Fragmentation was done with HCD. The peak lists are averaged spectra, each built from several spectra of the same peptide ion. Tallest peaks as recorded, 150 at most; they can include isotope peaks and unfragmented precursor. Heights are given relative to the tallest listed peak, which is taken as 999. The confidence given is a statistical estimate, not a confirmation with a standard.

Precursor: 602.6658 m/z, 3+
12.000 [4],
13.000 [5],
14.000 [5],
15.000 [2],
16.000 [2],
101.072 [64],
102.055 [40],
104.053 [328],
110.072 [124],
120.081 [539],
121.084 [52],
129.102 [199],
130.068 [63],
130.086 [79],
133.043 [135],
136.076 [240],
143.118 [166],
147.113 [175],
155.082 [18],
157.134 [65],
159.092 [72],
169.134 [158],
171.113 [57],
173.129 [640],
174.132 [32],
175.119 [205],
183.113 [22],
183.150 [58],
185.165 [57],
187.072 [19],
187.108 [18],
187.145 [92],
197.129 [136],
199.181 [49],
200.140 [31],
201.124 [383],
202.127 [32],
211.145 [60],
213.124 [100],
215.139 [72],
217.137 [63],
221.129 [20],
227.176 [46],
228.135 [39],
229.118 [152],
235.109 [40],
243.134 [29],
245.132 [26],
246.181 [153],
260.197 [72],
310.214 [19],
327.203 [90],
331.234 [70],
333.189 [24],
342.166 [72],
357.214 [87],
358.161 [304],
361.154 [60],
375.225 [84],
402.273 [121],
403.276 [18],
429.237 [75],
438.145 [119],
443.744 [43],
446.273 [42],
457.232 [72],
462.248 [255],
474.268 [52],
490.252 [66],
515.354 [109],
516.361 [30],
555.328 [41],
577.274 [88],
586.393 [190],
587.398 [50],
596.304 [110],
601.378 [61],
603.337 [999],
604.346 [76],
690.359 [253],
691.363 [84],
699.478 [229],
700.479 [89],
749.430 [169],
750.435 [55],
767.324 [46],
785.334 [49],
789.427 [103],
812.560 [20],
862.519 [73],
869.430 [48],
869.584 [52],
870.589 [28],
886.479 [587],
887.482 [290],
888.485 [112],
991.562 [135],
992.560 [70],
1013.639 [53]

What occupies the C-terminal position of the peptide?
K = lysine.

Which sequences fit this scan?
TVIDFGC[+57.0215]GSGILAIAALK
P(correct): 99%

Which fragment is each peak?
120.081  immonium F
121.084  immonium F isotope
129.102  y1-H2O
130.086  y1-NH3
133.043  immonium C(cam)
147.113  y1
173.129  a2
174.132  a2 isotope
183.113  b2-H2O
201.124  b2
202.127  b2 isotope
260.197  y2
327.203  internal AIAA
331.234  y3
402.273  y4
403.276  y4 isotope
429.237  b4
515.354  y5
516.361  y5 isotope
586.393  y6
587.398  y6 isotope
699.478  y7
700.479  y7 isotope
812.560  y8
869.584  y9
870.589  y9 isotope
1013.639  y11